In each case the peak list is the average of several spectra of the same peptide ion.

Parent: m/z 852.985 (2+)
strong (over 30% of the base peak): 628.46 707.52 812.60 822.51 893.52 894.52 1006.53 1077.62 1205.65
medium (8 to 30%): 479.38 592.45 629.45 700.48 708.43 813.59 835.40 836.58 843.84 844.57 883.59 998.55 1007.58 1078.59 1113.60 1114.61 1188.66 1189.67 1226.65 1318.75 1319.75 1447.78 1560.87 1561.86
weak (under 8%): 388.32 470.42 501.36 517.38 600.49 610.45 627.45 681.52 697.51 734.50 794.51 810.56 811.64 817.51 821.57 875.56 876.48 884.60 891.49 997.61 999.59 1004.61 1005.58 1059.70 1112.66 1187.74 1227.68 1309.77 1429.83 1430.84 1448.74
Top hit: [iTRAQ4plex]-LEIQAIADDITSK[iTRAQ4plex] (99%)
Chemical formula: C69[13C]6H129N17[15N]2O25
Theoretical neutral mass: 1703.9549 Da
Intensity explained: 85%
Protein: Cytochrome b6 (petB, P56773)
Order taken from the database: T11-K13
Assignments: y3 (479.38) | y4 (592.45) | a4 (600.49) | b4-H2O (610.45) | b4 (628.46) | b4 13C (629.45) | b5-H2O (681.52) | y5 (707.52) | y5 13C (708.43) | b6-H2O (794.51) | b6 (812.60) | b6 13C (813.59) | y6 (822.51) | prec-H2O++ (843.84) | y7-H2O (875.56) | b7 (883.59) | b7 13C (884.60) | y7 (893.52) | y7 13C (894.52) | b8 (998.55) | b8 13C (999.59) | y8 (1006.53) | y8 13C (1007.58) | y9-H2O (1059.70) | y9 (1077.62) | y9 13C (1078.59) | b9 (1113.60) | b9 13C (1114.61) | y10-H2O (1187.74) | y10-NH3 (1188.66) | y10-NH3 13C (1189.67) | y10 (1205.65) | b10 (1226.65) | b10 13C (1227.68) | b11-H2O (1309.77) | y11 (1318.75) | y11 13C (1319.75) | y12-H2O (1429.83) | y12-NH3 (1430.84) | y12 (1447.78) | y12 13C (1448.74)

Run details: Organism(s): Arabidopsis thaliana. Tandem mass spectra were obtained by CID. Fragment tolerance: 0.5 m/z.